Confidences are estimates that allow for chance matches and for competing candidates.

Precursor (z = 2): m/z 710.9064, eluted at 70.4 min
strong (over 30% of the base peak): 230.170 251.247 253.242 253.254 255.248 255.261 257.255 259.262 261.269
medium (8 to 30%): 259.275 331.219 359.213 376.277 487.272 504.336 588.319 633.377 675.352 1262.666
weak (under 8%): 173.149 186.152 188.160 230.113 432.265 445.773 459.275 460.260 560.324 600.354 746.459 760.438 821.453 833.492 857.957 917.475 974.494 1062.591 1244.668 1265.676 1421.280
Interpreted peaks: tag ion at 230.170, a1 at 331.219, b1 at 359.213, y1 at 376.277, a2 at 432.265, b2 at 460.260, y3 at 504.336, a3 at 560.324, b3 at 588.319, y4 at 633.377, b4 at 675.352, y5 at 746.459, y6 at 833.492, b6 at 917.475, b7 at 974.494, y8 at 1062.591
Proposed sequence: (tmt)-ETQSIEGAK(tmt) [high]
Mods: a TMT 6/10/11-plex tag on the N-terminus and a TMT 6/10/11-plex tag on K9
Calculated monoisotopic mass: 1419.7975 Da
Cleavages seen: 8 of 8
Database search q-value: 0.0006
Observed mass: 1419.798 Da
Residues the ladder does not order: none

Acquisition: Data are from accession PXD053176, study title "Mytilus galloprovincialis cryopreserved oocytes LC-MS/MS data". Organism of origin: Mytilus galloprovincialis. Sample details: material: oocytes; multiplexed conditions: seawater control, DMSO 1.5 M, ethylene glycol 1.5 M, each cryoprotectant with flash freezing or monitored slow freezing; fraction: 2. Digest: trypsin. These spectra were measured on LTQ Orbitrap Elite.